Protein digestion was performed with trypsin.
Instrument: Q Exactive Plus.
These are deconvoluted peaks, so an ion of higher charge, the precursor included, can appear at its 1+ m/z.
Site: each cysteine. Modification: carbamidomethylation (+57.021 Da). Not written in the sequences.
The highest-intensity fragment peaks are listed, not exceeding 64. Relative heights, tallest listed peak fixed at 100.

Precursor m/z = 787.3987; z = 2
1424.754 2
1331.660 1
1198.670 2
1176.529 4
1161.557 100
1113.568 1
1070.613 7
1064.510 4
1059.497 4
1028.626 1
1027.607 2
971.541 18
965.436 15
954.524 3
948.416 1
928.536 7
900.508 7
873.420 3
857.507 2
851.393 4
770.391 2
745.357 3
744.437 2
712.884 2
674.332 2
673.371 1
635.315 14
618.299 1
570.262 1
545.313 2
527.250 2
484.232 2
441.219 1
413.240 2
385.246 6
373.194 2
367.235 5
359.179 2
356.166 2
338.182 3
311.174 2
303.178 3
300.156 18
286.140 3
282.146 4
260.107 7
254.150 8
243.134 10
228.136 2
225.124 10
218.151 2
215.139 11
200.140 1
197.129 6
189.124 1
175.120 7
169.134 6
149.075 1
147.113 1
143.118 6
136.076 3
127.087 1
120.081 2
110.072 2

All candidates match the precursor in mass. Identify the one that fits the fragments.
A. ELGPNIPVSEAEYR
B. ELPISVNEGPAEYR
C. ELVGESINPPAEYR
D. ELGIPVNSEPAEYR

(D)
The b and y ions that match come to 5 for A, 5 for B, 5 for C and 11 for D.

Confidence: secure
Identified fragments: 175.120 [y1], 338.182 [y2], 635.315 [y5], 851.393 [y7], 965.436 [y8], 1064.510 [y9], 1161.557 [y10], 1331.660 [y12], 243.134 [b2], 300.156 [b3], 413.240 [b4], 948.416 [y8-NH3], 225.124 [b2-H2O], 282.146 [b3-H2O], 215.139 [a2], 385.246 [a4], 169.134 [int PV-CO], 197.129 [int PV], 311.174 [int PVN], 367.235 [int GIPV], 527.250 [int PVNSE], 136.076 [imm. Y]